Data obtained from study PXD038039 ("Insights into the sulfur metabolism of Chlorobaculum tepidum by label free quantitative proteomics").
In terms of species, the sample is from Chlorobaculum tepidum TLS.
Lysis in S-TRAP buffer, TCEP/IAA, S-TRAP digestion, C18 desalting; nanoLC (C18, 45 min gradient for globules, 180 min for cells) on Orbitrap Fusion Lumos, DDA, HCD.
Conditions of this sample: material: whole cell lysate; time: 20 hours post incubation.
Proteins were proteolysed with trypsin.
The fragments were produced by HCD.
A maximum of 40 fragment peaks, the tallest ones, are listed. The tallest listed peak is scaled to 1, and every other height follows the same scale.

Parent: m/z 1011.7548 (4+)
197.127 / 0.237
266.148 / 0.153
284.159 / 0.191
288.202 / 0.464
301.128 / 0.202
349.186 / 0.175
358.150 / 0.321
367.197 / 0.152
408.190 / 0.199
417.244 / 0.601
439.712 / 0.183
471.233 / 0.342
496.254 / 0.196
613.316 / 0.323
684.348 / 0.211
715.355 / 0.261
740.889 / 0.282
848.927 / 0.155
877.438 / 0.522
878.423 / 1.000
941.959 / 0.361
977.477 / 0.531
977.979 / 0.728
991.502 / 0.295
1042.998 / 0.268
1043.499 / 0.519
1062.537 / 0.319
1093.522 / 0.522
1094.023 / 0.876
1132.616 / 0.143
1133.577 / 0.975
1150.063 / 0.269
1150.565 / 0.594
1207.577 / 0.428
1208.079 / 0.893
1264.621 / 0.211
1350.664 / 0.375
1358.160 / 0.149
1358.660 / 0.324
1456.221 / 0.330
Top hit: YHGLPFYIAAPVSTIDITMAEGSEIPIEERNPDELR
Assignment confidence: very high
Other contenders: n/a
Calculated monoisotopic mass: 4042.9986 Da
Precursor mass error: -2.1 ppm
Matched intensity: 96%
Bonds covered: 21 of 35
Protein match: Methylthioribose-1-phosphate isomerase (mtnA, Q8KBH1)
Residues: 268-303
Taxon: Chlorobaculum tepidum
Stretches of unproven order: Y1-H2, P5-F6, P11-V12, S13-I15, S23-E24, P26-D33, L35-R36
Fragment matches:
- b7, 878.423
- b10, 1133.577
- y21^2+ M+1, 1208.079
- y19^2+ M+1, 1094.023
- y17^2+ M+1, 977.979
- y3, 417.244
- y20^2+ M+1, 1150.565
- y17^2+, 977.477
- y19^2+, 1093.522
- y15^2+, 877.438
- y18^2+ M+1, 1043.499
- y2, 288.202
- y21^2+, 1207.577
- y11-17, 1350.664
- y16^2+, 941.959
- b4, 471.233
- y26^2+, 1456.221
- y24^2+ M+1, 1358.660
- int(PVSTID), 613.316
- b3, 358.150
- b9, 1062.537
- b8, 991.502
- y12^2+, 740.889
- y20^2+, 1150.063
- y18^2+, 1042.998
- b6, 715.355
- int(PV), 197.127
- y11^2+, 684.348
- b2, 301.128
- int(PFY), 408.190
- b8^2+, 496.254
- int(PVS), 284.159
- b7^2+, 439.712
- y14^2+, 848.927
- int(PVS-18), 266.148
- y24^2+, 1358.160